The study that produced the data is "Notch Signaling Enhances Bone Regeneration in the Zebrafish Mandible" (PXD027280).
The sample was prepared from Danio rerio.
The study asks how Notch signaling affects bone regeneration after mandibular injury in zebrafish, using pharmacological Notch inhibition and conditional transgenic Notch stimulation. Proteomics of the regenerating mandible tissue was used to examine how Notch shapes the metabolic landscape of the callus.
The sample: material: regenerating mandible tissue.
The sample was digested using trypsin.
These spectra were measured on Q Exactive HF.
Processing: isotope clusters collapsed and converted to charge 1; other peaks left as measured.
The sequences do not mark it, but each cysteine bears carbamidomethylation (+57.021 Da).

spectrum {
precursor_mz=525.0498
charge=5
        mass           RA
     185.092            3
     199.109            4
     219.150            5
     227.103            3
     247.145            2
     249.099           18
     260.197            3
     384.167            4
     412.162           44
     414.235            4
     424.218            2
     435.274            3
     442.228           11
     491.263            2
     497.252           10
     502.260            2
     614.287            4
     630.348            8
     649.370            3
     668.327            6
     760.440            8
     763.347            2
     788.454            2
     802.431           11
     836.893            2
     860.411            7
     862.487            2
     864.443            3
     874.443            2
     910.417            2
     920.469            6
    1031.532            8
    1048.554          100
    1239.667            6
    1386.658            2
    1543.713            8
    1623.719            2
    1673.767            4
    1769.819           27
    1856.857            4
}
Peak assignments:
763.347 → y6
860.411 → y7
1543.713 → y13
836.893 → y14²⁺
1769.819 → y15
1856.857 → y16
185.092 → b2
442.228 → b5
668.327 → b7
424.218 → b5-H2O
414.235 → a5
Likeliest peptide: SPTGVPEPSPEGGRHEFPCHGYVK
Chance of being right: 90%
Lower-ranked matches: n/a
PTMs: only the fixed ones | Chemical formula: C115H169N33O36S | Protein: Alpha-2-HS-glycoprotein 1 precursor (ahsg1, A0A8M1PKY8) | Protein positions: 400-423 | Observed mass: 2620.213 Da | Order not fixed by the main ion series: S1-P2, T3-V5, P6-E7, G12-F17, C19-K24